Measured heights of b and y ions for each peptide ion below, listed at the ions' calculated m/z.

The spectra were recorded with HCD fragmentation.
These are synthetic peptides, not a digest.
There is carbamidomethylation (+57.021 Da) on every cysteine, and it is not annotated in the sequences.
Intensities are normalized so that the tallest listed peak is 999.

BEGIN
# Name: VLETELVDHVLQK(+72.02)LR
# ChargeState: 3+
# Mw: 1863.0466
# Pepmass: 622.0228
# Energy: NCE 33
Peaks
175.119|255 (y1)
213.160|513 (b2)
288.203|92 (y2)
342.202|75 (b3)
443.250|35 (b4)
483.298|203 (y7++)
488.319|165 (y3)
540.812|142 (y8++)
568.303|49 (b10++)
572.293|33 (b5)
590.346|217 (y9++)
616.378|260 (y4)
646.888|285 (y10++)
711.409|203 (y11++)
729.462|689 (y5)
761.933|585 (y12++)
826.454|999 (y13++)
828.530|434 (y6)
882.996|364 (y14++)
965.589|443 (y7)
1036.531|115 (b9)
1080.616|753 (y8)
1179.684|376 (y9)
1292.769|101 (y10)
1522.859|25 (y12)
END

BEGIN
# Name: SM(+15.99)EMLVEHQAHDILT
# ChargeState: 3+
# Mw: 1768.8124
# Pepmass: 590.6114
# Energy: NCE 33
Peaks
120.066|483 (y1)
233.150|442 (y2)
235.075|916 (b2)
364.117|687 (b3)
495.158|250 (b4)
586.757|720 (b10++)
598.320|34 (y5)
608.242|130 (b5)
655.287|130 (b11++)
669.357|20 (y6)
703.858|13 (y12++)
707.310|54 (b6)
712.800|999 (b12++)
768.380|25 (y13++)
797.415|31 (y7)
836.353|170 (b7)
973.412|23 (b8)
1101.470|53 (b9)
1162.585|52 (y10)
1172.507|215 (b10)
END

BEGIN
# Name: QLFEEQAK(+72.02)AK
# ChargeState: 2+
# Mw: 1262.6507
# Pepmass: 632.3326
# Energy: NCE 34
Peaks
147.113|727 (y1)
218.150|288 (y2)
242.150|208 (b2)
389.218|89 (b3)
418.266|333 (y3)
489.303|393 (y4)
617.362|274 (y5)
746.404|623 (y6)
846.399|61 (b7)
875.447|547 (y7)
1022.515|999 (y8)
1117.552|42 (b9)
1135.599|66 (y9)
END

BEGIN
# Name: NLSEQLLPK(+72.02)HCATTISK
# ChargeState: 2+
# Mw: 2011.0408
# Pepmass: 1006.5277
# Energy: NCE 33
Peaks
147.113|180 (y1)
228.134|999 (b2)
234.145|590 (y2)
315.166|255 (b3)
347.229|201 (y3)
444.209|222 (b4)
448.277|190 (y4)
549.324|119 (y5)
572.267|415 (b5)
620.361|107 (y6)
685.352|643 (b6)
696.851|326 (b11++)
798.436|160 (b7)
END

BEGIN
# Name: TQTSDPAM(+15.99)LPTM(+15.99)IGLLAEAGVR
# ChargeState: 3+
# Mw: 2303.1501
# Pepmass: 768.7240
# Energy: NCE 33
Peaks
175.119|349 (y1)
230.114|530 (b2)
331.161|115 (b3)
331.209|138 (y3)
402.246|297 (y4)
531.289|250 (y5)
533.220|140 (b5)
602.326|695 (y6)
672.371|102 (y13++)
701.310|152 (b7)
715.410|567 (y7)
728.913|56 (y14++)
828.494|264 (y8)
848.345|230 (b8)
885.515|999 (y9)
961.430|202 (b9)
998.599|380 (y10)
1145.635|87 (y11)
1246.682|38 (y12)
1343.735|226 (y13)
END

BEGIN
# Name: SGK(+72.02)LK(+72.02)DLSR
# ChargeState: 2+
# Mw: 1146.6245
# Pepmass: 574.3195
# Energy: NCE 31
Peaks
145.061|87 (b2)
175.119|506 (y1)
262.151|169 (y2)
345.177|999 (b3)
345.693|10 (y5++)
375.235|243 (y3)
402.235|87 (y6++)
458.261|204 (b4)
490.262|424 (y4)
502.293|147 (y7++)
530.803|23 (y8++)
658.377|53 (b5)
690.378|733 (y5)
803.462|895 (y6)
886.488|12 (b7)
973.520|16 (b8)
1003.578|84 (y7)
1060.600|16 (y8)
END

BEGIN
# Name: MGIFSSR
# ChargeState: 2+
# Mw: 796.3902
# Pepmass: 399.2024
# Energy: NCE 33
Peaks
175.119|518 (y1)
189.069|281 (b2)
262.151|77 (y2)
302.153|120 (b3)
349.183|302 (y3)
496.251|999 (y4)
609.336|234 (y5)
666.357|919 (y6)
END

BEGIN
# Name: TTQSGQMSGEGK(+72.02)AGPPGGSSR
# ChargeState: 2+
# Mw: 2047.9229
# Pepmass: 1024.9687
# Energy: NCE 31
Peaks
175.119|181 (y1)
203.103|52 (b2)
262.151|104 (y2)
331.161|60 (b3)
349.183|80 (y3)
406.204|131 (y4)
418.193|95 (b4)
463.226|154 (y5)
475.215|48 (b5)
560.279|293 (y6)
603.273|91 (b6)
657.331|964 (y7)
714.353|999 (y8)
723.836|5 (y15++)
734.314|103 (b7)
785.390|743 (y9)
787.865|27 (y16++)
816.376|35 (y17++)
821.346|32 (b8)
859.892|18 (y18++)
878.367|26 (b9)
923.921|75 (y19++)
974.445|7 (y20++)
985.506|131 (y10)
1007.410|138 (b10)
1042.528|463 (y11)
1064.431|25 (b11)
1171.570|96 (y12)
1228.592|333 (y13)
1264.547|24 (b12)
1315.624|411 (y14)
1335.584|34 (b13)
1392.606|34 (b14)
1446.664|239 (y15)
1489.659|6 (b15)
1574.723|33 (y16)
1631.744|77 (y17)
1700.754|6 (b18)
1718.776|51 (y18)
1846.835|1 (y19)
END

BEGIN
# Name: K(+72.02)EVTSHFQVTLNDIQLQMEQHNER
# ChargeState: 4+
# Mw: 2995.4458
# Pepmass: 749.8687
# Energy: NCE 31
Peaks
175.119|407 (y1)
252.129|40 (b6+++)
301.152|37 (b7+++)
304.162|175 (y2)
309.161|60 (b5++)
315.140|193 (y7+++)
330.166|999 (b2)
377.690|163 (b6++)
418.204|462 (y3)
429.234|272 (b3)
438.207|70 (y10+++)
451.224|365 (b7++)
486.253|114 (b12+++)
514.244|41 (y12+++)
515.254|357 (b8++)
536.235|331 (y8++)
555.263|512 (y4)
562.290|70 (b14+++)
564.788|300 (b9++)
592.777|329 (y9++)
617.314|241 (b5)
656.807|153 (y10++)
671.854|34 (b11++)
683.322|383 (y5)
685.357|560 (b17+++)
713.349|352 (y11++)
728.875|334 (b12++)
754.373|194 (b6)
770.862|134 (y12++)
786.389|685 (b13++)
794.054|37 (y19+++)
812.365|609 (y6)
823.064|57 (y20+++)
827.884|444 (y13++)
842.931|105 (b14++)
856.747|91 (y21+++)
884.426|419 (y14++)
889.770|74 (y22+++)
898.438|43 (b22+++)
901.441|238 (b7)
906.960|70 (b15++)
932.784|247 (y23+++)
934.950|307 (y15++)
941.452|7 (b23+++)
943.405|778 (y7)
984.484|200 (y16++)
1027.531|51 (b17++)
1029.500|357 (b8)
1048.513|162 (y17++)
1071.464|632 (y8)
1122.047|38 (y18++)
1128.568|262 (b9)
1157.573|233 (b19++)
1184.548|414 (y9)
1190.577|11 (y19++)
1221.602|19 (b20++)
1229.616|79 (b10)
1312.606|212 (y10)
1342.700|38 (b11)
1425.690|26 (y11)
1456.743|23 (b12)
1571.770|67 (b13)
1654.760|42 (y13)
1967.960|13 (y16)
END